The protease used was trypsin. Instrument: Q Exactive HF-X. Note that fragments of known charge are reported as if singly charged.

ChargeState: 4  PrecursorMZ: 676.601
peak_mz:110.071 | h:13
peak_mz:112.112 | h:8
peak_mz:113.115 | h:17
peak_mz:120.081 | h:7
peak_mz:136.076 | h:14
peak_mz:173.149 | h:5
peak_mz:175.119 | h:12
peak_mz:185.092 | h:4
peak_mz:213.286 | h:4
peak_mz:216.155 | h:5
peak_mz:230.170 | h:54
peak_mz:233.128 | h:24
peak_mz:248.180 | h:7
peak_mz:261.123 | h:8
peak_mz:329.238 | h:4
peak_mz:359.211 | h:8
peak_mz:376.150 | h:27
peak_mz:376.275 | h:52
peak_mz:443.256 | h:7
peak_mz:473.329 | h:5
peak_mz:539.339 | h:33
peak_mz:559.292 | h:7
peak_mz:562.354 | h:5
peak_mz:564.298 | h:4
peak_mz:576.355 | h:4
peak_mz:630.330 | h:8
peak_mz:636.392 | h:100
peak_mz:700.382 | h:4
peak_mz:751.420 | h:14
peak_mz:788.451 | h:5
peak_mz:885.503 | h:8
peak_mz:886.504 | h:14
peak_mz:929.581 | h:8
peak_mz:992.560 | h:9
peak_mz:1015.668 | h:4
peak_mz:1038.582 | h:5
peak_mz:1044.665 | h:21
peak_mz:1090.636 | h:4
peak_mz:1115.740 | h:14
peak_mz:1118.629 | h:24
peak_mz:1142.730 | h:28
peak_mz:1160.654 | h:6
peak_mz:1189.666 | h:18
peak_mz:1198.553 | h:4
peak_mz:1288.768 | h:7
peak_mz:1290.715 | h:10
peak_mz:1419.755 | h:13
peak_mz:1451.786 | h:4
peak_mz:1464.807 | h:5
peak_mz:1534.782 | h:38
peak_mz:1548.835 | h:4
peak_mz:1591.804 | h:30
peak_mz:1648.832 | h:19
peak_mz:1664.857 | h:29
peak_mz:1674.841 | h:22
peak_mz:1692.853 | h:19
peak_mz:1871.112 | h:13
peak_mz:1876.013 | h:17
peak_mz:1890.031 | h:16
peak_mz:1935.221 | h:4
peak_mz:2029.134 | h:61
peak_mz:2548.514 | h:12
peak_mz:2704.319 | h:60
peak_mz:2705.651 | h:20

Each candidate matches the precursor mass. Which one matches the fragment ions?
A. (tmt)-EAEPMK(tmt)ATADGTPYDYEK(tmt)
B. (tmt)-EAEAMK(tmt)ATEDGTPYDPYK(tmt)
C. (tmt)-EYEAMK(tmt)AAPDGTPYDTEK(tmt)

B, (tmt)-EAEAMK(tmt)ATEDGTPYDPYK(tmt). Matches (b and y ions) = 3 for A, 14 for B and 2 for C.

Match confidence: 99%
Peak assignments:
* 136.076 = imm(Y)
* 230.170 = whole tag
* 359.211 = b_1
* 376.150 = int. PYD
* 376.275 = y_1
* 539.339 = y_2
* 559.292 = b_3
* 630.330 = b_4
* 636.392 = y_3
* 751.420 = y_4
* 1090.636 = a_6
* 1118.629 = b_6
* 1189.666 = b_7
* 1290.715 = b_8
* 1419.755 = b_9
* 1534.782 = b_10
* 1591.804 = b_11
* 1664.857 = a_12
* 1674.841 = b_12-H2O
* 1692.853 = b_12